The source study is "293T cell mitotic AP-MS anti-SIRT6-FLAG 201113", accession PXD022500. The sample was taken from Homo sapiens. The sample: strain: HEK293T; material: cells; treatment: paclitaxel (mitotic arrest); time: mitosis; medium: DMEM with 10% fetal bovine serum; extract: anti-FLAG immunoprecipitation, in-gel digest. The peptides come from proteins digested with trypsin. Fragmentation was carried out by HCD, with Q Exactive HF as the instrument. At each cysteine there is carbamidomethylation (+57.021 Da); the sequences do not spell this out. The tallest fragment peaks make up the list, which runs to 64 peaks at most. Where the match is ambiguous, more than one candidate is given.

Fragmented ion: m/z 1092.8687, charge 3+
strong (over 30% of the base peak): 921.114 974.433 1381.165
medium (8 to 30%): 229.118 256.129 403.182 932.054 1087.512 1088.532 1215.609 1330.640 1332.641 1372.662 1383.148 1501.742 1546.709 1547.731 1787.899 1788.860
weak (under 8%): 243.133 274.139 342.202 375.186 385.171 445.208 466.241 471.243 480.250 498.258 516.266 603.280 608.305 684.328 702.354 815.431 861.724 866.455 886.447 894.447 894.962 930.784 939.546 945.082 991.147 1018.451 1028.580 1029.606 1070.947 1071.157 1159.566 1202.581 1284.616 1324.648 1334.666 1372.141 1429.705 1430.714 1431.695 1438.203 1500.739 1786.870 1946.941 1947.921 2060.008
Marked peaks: y3 +YQR 466.241; y8 974.433; y9 +L 1087.512; y10 +K 1215.609; y10^2+ 608.305; y11 +D 1330.640; y12 +V 1429.705; y13 +A 1500.739; y16 +GTQ 1786.870; y22^2+ 1202.581; y24^2+ +PY 1332.641; y25^2+ +P 1381.165; b3 +SSV 274.139; b4 +E 403.182; b5 +L 516.266; b15 1547.731; b19 1946.941; y25-17^2+ 1372.662; b3-18 256.129; b4-18 385.171; b5-18 498.258; a4 375.186; int VE 229.118; int EL 243.133; int VEL 342.202; int PPYS 445.208; int PPYSGT 603.280; y12 iso1 1430.714; y13 iso1 1501.742
Rank 1: SSVELPPYSGTVLCGTQAVDKLPD(-h2o)GQEYQR, likely or SSVELPPYSGTVLCGTQAVDKLPDGQE(-h2o)YQR, unlikely
Taxon: Homo sapiens
Neutral mass: 3275.584 Da